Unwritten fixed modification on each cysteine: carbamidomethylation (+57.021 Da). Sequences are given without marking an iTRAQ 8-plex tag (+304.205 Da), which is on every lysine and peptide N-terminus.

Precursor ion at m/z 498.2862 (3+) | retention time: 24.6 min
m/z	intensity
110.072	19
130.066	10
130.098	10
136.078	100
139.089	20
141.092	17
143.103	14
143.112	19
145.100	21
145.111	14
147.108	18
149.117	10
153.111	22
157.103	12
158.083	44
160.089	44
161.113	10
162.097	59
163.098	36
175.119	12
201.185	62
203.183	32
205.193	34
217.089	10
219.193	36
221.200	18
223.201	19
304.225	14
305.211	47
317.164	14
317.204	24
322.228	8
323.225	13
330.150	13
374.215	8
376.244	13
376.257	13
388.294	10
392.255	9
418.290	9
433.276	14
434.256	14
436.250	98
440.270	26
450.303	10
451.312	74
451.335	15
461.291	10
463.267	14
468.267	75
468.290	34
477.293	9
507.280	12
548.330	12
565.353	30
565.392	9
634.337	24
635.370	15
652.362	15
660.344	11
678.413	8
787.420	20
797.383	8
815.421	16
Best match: YPSYINK
Reliability: confident
Modified residues: only the fixed ones; Molecular formula: C56[13C]14H109N15[15N]2O18; Monoisotopic mass: 1491.8547 Da; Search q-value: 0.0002; Species: Felis catus; Measured neutral mass: 1491.837 Da
Fragment ions: immonium Y (136.078) | intact tag (305.211) | a1 (440.270) | y1 (451.312) | b1 (468.267) | y2-NH3 (548.330) | y2 (565.353) | b3-H2O (634.337) | b3 (652.362) | a4 (787.420) | b4 (815.421)

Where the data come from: Sample: Felis catus. Experimental condition: time: 7 days post-infection. Cleavage enzyme: trypsin. Instrument used: TripleTOF 5600.